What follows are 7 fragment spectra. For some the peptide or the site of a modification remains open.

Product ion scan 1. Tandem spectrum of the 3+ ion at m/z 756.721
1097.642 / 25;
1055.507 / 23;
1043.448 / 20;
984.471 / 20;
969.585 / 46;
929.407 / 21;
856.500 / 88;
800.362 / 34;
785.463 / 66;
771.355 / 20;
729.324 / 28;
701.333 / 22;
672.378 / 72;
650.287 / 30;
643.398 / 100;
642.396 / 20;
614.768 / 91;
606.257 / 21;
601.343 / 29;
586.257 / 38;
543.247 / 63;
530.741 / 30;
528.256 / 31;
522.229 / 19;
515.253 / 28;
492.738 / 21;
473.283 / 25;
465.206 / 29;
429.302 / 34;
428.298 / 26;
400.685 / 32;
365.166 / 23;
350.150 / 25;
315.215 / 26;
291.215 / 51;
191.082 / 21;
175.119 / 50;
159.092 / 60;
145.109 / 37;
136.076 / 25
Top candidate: [+144.1021]-C[+57.0215]THWAEGGQGALALAQAVQR
P(correct): 99%
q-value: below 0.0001 | Observed mass: 2267.141 Da | Stretches of unproven order: C1-H3, A17-Q19
Peak labels:
145.109: whole tag
159.092: W immonium
175.119: y1
365.166: b4 2+
400.685: b5 2+
465.206: b6 2+
473.283: y4
515.253: a3
522.229: b8 2+
543.247: b3
586.257: b9 2+
601.343: y5
606.257: b10-NH3 2+
614.768: b10 2+
650.287: b11 2+
672.378: y6
701.333: a4
729.324: b4
785.463: y7
800.362: b5
856.500: y8
929.407: b6
969.585: y9
1043.448: b8
1097.642: y11

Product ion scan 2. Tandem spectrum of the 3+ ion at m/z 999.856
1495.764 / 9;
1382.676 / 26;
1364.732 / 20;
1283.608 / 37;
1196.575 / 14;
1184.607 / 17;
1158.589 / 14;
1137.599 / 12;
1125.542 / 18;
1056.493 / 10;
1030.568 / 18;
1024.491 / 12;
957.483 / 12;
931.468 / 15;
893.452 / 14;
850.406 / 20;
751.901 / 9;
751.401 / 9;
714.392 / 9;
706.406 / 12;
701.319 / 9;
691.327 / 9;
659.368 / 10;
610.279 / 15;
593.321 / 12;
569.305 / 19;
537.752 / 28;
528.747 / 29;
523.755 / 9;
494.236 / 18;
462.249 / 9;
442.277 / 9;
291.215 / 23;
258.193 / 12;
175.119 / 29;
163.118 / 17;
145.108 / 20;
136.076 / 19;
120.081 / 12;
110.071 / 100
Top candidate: [+144.1021]-GGGGFGGGPGPGGLQSGQTIALPAQGLIEFR
P(correct): 60%
Observed mass: 2996.546 Da
Peak labels:
120.081: F immonium
145.108: whole tag
175.119: y1
691.327: b8
706.406: y13-NH3 2+
1030.568: y9
1056.493: b13

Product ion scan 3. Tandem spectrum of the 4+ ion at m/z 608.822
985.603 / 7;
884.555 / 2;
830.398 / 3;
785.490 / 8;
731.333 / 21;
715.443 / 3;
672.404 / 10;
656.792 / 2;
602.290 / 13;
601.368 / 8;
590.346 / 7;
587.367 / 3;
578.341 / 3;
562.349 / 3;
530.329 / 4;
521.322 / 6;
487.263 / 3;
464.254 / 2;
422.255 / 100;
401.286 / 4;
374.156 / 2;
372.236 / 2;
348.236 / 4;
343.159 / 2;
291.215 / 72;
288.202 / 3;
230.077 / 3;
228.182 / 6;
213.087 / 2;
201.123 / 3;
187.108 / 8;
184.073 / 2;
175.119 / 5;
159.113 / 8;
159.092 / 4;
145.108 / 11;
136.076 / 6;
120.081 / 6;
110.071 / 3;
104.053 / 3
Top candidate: [+144.1021]-VQDDEVGDGTTSVTVLAAELLR
P(correct): 99%
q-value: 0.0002 | Observed mass: 2431.259 Da | Stretches of unproven order: V1-Q2, G7-V13
Peak labels:
145.108: whole tag
175.119: y1
230.077: int(GDG)
288.202: y2
372.236: b2
401.286: y3
487.263: b3
530.329: y4
601.368: y5
602.290: b4
672.404: y6
731.333: b5
785.490: y7
830.398: b6
884.555: y8
985.603: y9

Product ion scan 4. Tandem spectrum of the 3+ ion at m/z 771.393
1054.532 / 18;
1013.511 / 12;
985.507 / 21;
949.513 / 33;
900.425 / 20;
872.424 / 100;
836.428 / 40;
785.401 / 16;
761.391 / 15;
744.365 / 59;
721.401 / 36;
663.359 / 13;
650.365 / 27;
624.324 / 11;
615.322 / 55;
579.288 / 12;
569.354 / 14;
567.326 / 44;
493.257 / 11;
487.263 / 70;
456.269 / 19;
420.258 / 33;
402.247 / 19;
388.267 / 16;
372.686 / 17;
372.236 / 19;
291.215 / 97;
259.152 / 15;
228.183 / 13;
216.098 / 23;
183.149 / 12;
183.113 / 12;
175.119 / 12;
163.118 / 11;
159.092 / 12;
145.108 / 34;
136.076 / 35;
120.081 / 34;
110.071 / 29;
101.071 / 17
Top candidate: [+144.1021]-NLDQEQLSQVLDAM[+15.9949]FEK[+144.1021]
P(correct): 99%
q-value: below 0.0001 | Observed mass: 2311.157 Da | Stretches of unproven order: S8-V10, A13-M14
Peak labels:
101.071: Q immonium
120.081: F immonium
145.108: whole tag
216.098: int(SQ)
259.152: b1
291.215: y1
372.236: b2
402.247: y2-H2O
420.258: y2
487.263: b3
567.326: y3
615.322: b4
650.365: y4-CH4SO
721.401: y5-CH4SO
744.365: b5
785.401: y5
836.428: y6-CH4SO
872.424: b6
900.425: y6
949.513: y7-CH4SO
985.507: b7
1013.511: y7
1054.532: b8-H2O

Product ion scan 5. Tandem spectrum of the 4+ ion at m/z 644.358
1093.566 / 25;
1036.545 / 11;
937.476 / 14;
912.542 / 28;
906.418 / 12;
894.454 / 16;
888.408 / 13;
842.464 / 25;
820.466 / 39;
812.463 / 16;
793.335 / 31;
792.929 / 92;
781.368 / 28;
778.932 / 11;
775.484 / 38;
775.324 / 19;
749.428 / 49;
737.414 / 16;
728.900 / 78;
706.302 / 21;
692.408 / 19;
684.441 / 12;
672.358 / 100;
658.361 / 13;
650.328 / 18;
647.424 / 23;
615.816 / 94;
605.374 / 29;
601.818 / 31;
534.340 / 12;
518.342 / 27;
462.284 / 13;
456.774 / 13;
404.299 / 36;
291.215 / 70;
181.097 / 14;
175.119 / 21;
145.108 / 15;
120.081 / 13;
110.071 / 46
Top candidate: [+144.1021]-VAFTGSTEVGHLIQVAAGSSNLK[+144.1021]
P(correct): 99%
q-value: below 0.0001 | Observed mass: 2573.403 Da | Stretches of unproven order: V1-F3, T4-E8
Peak labels:
110.071: H immonium
120.081: F immonium
145.108: whole tag
291.215: y1
404.299: y2
462.284: b3
518.342: y3
605.374: y4
615.816: b11 2+
672.358: b12 2+
692.408: y5
728.900: b13 2+
749.428: y6
792.929: b14 2+
820.466: y7
842.464: b15 2+
937.476: b8
1036.545: b9
1093.566: b10

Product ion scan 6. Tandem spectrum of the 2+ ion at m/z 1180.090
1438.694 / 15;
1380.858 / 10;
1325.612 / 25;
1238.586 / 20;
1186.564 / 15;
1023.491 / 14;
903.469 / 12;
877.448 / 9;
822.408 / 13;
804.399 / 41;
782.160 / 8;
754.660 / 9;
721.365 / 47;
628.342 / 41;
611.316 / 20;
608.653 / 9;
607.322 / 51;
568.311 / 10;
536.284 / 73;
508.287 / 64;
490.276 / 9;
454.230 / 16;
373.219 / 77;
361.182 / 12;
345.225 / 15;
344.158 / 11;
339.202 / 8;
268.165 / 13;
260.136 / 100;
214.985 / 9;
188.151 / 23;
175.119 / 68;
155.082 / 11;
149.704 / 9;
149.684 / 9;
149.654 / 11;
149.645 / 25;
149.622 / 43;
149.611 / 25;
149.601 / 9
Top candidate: [+144.1021]-DLYANTVLSGGTTMYPGIADR
P(correct): 50%
Lower-ranked matches: [+144.1021]-DLYANTVLSGGTTMYPGLADR 50%
Mass alone cannot separate the I and L versions.
Observed mass: 2358.165 Da
Peak labels for the leading candidate:
155.082: int(PG)
175.119: y1
260.136: b1
268.165: int(PGI)
339.202: int(PGIA)
344.158: y3-NH3
345.225: a2
361.182: y3
373.219: b2
454.230: int(PGIAD)
508.287: a3
536.284: b3
607.322: b4
611.316: y6-NH3
628.342: y6
721.365: b5
804.399: b6-H2O
822.408: b6
903.469: b7-H2O
1023.491: y9
1238.586: y12
1325.612: y13
1438.694: y14

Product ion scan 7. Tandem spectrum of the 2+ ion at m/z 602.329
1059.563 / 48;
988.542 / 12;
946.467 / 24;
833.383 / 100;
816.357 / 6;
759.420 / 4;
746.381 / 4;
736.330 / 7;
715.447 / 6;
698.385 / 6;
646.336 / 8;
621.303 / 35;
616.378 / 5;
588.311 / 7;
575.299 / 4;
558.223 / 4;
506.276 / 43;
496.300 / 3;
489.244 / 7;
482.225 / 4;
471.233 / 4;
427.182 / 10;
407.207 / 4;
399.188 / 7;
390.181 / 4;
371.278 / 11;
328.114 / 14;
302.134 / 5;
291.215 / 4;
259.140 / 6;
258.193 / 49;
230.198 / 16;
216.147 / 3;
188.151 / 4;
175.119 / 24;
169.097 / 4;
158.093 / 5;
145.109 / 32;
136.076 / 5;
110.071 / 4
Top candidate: [+144.1021]-LIPDDVMTR
P(correct): 99%
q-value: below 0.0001 | Observed mass: 1202.643 Da | Stretches of unproven order: M7-T8
Peak labels:
145.109: whole tag
158.093: y1-NH3
175.119: y1
230.198: a1
258.193: b1
259.140: y2-NH3
328.114: int(PDD)
371.278: b2
390.181: y3-NH3
407.207: y3
427.182: int(PDDV)
489.244: y4-NH3
506.276: y4
558.223: int(PDDVM)
621.303: y5
698.385: b5
736.330: y6
816.357: y7-NH3
833.383: y7
946.467: y8

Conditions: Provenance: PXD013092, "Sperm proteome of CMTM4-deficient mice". Sample: Mus musculus. Recorded for this sample: material: sperm; itraq mix: Cmtm4 knockout and wild type. Proteins were digested with trypsin. Acquired on Q Exactive.